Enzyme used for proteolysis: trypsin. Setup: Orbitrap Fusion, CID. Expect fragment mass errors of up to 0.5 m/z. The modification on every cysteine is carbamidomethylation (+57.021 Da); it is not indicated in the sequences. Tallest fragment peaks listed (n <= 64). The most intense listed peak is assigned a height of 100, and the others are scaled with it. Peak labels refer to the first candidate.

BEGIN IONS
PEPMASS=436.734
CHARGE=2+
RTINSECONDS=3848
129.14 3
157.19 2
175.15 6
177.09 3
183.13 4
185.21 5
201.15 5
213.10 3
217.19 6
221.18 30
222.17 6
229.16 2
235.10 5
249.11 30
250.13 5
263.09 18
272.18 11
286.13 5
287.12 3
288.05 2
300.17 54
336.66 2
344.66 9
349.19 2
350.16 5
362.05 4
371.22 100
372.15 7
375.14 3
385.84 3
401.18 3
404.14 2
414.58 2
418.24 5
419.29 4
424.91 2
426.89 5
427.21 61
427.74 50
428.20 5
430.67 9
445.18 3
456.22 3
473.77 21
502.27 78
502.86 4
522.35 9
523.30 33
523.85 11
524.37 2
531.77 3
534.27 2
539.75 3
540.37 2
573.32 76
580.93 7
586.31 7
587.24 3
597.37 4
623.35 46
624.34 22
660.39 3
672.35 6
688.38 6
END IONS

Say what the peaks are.
ion	m/z
y1 +R	175.15
y4 +MPV	502.27
y5 +A	573.32
y6 +V	672.35
b2 +(ac)-SA	201.15
b3 +V	300.17
b2-H2O	183.13
a3	272.18
y3 or b4	371.22
precursor-H2O²⁺	427.74

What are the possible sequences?
(ac)-SAVAMPVR - confident

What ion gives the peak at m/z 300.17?
The peak at m/z 300.17 is the ion b3, which here means the first 3 residues (SAV), charge 1+.